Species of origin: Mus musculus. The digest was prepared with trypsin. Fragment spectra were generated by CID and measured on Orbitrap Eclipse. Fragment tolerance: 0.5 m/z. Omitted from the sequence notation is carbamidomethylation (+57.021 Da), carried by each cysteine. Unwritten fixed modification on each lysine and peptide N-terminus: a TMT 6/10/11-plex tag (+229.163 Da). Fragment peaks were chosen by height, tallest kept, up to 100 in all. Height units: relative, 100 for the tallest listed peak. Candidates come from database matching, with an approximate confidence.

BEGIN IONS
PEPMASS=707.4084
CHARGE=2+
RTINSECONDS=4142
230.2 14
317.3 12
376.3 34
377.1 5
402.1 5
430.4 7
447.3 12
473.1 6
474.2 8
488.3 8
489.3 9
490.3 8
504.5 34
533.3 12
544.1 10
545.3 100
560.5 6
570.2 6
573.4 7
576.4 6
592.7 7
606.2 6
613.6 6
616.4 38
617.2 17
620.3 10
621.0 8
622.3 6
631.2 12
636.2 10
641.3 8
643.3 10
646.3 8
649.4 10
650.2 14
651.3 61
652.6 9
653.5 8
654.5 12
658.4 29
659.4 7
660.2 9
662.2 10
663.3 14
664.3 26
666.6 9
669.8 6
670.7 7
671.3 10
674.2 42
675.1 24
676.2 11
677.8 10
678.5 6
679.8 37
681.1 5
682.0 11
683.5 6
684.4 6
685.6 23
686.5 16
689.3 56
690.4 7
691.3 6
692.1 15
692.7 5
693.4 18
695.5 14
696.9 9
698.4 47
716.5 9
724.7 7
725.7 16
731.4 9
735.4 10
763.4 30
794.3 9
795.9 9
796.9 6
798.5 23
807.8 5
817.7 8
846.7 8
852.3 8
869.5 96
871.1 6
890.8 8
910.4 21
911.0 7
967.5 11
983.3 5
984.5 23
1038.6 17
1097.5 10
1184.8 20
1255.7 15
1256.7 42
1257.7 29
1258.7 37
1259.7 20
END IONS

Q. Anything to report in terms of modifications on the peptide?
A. No, nothing to report.

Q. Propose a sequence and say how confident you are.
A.
* SIDAFFGAK - 0.99

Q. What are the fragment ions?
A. y1 = 376.3; y2 = 447.3; y3 = 504.5; y4 = 651.3; y5 = 798.5; y6 = 869.5; y7 = 984.5; y8 = 1097.5; b1 = 317.3; b3 = 545.3; b4 = 616.4; b5 = 763.4; b6 = 910.4; b7 = 967.5; b8 = 1038.6; a5 = 735.4; precursor-18^2+ = 698.4; y1 isotope = 377.1; b4 isotope = 617.2

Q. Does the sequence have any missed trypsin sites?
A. Missed sites: 0.

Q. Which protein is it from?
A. Ribonuclease H2 subunit B (Rnaseh2b, Q80ZV0), residues 293 to 301.